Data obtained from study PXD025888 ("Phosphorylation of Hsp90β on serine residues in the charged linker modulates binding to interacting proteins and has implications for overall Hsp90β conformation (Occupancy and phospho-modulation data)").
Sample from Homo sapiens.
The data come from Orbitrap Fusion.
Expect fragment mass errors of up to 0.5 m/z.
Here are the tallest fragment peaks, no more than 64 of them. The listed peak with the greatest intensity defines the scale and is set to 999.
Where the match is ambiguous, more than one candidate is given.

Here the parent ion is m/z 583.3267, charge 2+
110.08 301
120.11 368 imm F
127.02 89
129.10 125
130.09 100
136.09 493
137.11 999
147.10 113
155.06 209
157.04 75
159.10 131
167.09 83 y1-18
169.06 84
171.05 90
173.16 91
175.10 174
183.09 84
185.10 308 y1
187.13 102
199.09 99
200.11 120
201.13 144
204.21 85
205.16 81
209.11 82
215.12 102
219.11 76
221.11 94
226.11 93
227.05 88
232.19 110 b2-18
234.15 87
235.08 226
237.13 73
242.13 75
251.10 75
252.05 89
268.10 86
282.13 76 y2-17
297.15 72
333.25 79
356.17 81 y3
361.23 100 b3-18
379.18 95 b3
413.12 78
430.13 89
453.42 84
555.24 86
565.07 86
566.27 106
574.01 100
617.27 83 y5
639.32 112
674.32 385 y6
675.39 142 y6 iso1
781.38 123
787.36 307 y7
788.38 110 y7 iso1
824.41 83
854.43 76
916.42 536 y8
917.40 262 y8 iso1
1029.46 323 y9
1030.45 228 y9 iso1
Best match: K[Label:13C(6)15N(2)]LEIGFNGNR[Label:13C(6)15N(4)]
Chance of being right: 99%
Lower-ranked matches: none
Monoisotopic mass: 1164.6370 Da
Precursor mass error: +1.6 ppm
Bond coverage: 7 of 9
Protein: Transmembrane 9 superfamily member 3 (TM9SF3, Q9HD45)
Precursor neutral mass: 1164.639 Da
Order not shown by the fragments: F6-N7, G8-N9